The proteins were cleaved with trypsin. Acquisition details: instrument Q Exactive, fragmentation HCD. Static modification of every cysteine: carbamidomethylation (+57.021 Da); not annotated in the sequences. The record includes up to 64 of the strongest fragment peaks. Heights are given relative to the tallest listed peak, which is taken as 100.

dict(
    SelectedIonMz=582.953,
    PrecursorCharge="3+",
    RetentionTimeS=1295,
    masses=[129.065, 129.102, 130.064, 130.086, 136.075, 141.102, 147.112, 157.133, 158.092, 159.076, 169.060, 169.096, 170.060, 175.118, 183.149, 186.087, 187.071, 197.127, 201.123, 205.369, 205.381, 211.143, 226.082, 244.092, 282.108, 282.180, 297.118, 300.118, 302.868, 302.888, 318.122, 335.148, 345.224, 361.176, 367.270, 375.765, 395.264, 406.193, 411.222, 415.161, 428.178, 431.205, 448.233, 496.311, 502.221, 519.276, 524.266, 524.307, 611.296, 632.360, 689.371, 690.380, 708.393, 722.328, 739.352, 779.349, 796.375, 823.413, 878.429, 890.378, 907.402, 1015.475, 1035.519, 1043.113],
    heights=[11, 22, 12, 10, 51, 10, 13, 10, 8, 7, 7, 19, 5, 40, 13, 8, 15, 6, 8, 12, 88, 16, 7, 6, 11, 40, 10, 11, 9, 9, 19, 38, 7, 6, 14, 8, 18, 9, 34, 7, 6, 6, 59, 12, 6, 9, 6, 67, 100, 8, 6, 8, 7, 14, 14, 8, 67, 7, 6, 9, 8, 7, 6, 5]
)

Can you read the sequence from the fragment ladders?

With m/z 582.953 and charge 3+, the precursor has a neutral mass of 1745.837 Da.

y ions, from the C-terminus, starting at water plus a proton (19.018):
y1 175.118: +156.100 = R
y2 335.148: +160.030 = C(+57.02)
y3 448.233: +113.085 = L/I
y4 611.296: +163.063 = Y
y5 739.352: +128.056 = Q
y6 796.375: +57.023 = G
Interval from the last y ion to the full peptide (MH+): 950.47 = a stretch of undetermined residues

Reading the b ions from the N-terminus, with a proton (1.007) as the start:
b2 211.143: +210.136 = a gap that may be L/I + P (this step gives no order)
b3 282.180: +71.037 = A
b4 395.264: +113.084 = L/I
b5 524.307: +129.043 = E
b7 708.393: +184.086 = a gap that may be P + S (this step gives no order)
b8 823.413: +115.020 = D

b 823.413 plus y 796.375 differs from the neutral mass plus two protons by 128.06 = Q

Putting the steps together: <gap 210.136>ALE<gap 184.086>DQGQYLCR. This is not a full sequence. Mass does not tell L from I, so L stands for either.

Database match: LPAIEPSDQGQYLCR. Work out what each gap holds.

210.136 = LP (calculated 210.137)
184.086 = PS (calculated 184.085)
The peptide's calculated mass is 1745.841 Da.

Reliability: 0.99
Peak labels: 136.075 immonium Y, 141.102 int(PA-CO), 158.092 y1-NH3, 169.096 int(PA), 175.118 y1, 183.149 a2, 186.087 int(QG), 211.143 b2, 244.092 int(DQ), 282.108 int(PSD-H2O), 282.180 b3, 300.118 int(PSD), 318.122 y2-NH3, 335.148 y2, 367.270 a4, 395.264 b4, 411.222 int(PAIE), 428.178 int(PSDQ), 431.205 y3-NH3, 448.233 y3, 496.311 a5, 524.307 b5, 611.296 y4, 690.380 b7-H2O, 708.393 b7, 722.328 y5-NH3, 739.352 y5, 779.349 y6-NH3, 796.375 y6, 823.413 b8, 907.402 y7-NH3